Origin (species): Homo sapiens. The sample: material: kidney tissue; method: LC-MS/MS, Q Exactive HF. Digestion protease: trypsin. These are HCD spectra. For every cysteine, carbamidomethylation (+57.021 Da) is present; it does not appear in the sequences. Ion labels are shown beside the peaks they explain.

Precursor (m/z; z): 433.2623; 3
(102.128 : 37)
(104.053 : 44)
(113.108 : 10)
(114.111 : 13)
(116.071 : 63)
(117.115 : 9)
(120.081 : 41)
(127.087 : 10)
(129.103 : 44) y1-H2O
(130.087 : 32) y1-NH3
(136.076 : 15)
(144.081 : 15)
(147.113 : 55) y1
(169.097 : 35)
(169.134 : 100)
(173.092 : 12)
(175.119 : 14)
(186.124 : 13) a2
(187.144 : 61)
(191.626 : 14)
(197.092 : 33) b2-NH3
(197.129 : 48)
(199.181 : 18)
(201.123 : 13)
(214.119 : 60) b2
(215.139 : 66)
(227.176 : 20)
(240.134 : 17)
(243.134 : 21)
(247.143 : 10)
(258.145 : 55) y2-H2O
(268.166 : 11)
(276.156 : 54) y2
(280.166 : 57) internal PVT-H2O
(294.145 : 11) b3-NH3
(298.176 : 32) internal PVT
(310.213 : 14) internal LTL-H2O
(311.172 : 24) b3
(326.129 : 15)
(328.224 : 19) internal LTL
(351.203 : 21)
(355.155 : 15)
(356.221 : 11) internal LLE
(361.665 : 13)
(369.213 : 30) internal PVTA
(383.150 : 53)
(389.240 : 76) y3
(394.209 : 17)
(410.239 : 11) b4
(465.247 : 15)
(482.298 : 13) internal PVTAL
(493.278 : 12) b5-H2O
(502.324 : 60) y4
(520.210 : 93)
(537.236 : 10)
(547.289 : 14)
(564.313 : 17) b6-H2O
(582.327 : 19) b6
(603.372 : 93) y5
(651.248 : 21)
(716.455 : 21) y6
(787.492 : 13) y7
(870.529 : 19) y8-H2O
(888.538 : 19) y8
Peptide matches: {"VNPVTALTLLEK": 0.99}
Monoisotopic mass: 1296.7653 Da; Protein match: Exocyst complex component 6B (EXOC6B, Q9Y2D4); Location: 759-770; Organism: Homo sapiens; Residues whose order the peaks leave open: V1-N2